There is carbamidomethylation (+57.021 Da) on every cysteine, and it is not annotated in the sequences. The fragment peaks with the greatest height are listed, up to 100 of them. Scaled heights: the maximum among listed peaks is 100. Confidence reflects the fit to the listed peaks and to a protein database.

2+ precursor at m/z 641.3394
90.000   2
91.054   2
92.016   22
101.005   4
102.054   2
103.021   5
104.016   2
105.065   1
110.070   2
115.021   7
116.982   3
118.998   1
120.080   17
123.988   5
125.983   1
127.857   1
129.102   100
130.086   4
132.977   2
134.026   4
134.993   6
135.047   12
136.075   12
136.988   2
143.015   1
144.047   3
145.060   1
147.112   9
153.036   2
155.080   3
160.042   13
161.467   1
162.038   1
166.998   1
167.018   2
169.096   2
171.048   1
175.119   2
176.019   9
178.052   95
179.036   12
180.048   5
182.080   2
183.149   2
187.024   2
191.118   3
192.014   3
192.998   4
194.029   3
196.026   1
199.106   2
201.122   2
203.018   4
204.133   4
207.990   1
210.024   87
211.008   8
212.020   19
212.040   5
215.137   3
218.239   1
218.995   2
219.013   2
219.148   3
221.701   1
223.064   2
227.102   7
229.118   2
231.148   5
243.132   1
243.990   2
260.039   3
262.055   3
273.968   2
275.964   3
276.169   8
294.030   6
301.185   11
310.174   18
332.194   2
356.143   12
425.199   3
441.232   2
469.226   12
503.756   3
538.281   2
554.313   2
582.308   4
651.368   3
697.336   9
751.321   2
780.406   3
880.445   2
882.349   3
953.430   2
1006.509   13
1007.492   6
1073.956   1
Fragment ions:
- 102.054: immonium E
- 120.080: immonium F
- 129.102: y1-H2O
- 130.086: y1-NH3
- 136.075: immonium Y
- 147.112: y1
- 276.169: b2
- 310.174: y2
- 425.199: y3
- 503.756: y8++
- 538.281: y4
- 651.368: y5
- 780.406: y6
- 1006.509: y8
Sequence: FKPEELIDYK, 90%
Precursor error: -0.8 ppm | Explained intensity: 28% | Backbone bonds with an ion: 7 of 9 | Observed mass: 1280.664 Da

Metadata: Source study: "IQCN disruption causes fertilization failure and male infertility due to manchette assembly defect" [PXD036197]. Taxon: Mus musculus. Sample details: strain: C57BL/6J; material: testis; time: 8 weeks of age; extract: calmodulin immunoprecipitation eluate. Proteins were digested with trypsin. Spectra were acquired on Q Exactive HF. Charge deconvolution was applied to those fragments whose charge was readable.